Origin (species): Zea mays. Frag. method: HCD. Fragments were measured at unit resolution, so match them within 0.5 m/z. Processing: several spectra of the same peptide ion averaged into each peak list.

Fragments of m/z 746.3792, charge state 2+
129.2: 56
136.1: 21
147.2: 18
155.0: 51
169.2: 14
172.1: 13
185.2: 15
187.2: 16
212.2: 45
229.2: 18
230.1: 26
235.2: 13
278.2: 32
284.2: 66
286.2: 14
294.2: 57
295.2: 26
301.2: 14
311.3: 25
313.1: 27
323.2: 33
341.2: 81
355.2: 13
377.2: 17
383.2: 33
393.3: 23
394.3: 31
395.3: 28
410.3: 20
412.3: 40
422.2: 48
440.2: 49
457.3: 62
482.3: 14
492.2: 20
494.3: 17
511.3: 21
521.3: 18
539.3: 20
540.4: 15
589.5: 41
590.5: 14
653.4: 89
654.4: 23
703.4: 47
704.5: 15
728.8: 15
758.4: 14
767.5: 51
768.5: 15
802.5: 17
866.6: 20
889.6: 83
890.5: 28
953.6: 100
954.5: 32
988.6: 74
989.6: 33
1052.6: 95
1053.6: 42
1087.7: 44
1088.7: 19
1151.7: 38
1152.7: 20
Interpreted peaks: 129.2 [y1-H2O] | 136.1 [imm. Y] | 147.2 [y1] | 155.0 [b2] | 212.2 [b3] | 294.2 [y2] | 313.1 [a4] | 323.2 [b4-H2O] | 341.2 [b4] | 412.3 [a5] | 422.2 [b5-H2O] | 440.2 [b5] | 457.3 [y3] | 511.3 [a6] | 521.3 [b6-H2O] | 539.3 [b6] | 653.4 [y5] | 654.4 [y5 M+1] | 767.5 [y6] | 768.5 [y6 M+1] | 866.6 [y7] | 953.6 [y8] | 954.5 [y8 M+1] | 1052.6 [y9] | 1053.6 [y9 M+1] | 1151.7 [y10] | 1152.7 [y10 M+1]
Peptide call: GPGEVVSVNPVYM(ox)K - 99%
Molecular formula: C66H106N16O21S; Theoretical neutral mass: 1490.7439 Da; Matched intensity: 55%; Order not fixed by the main ion series: G1-P2, P10-V11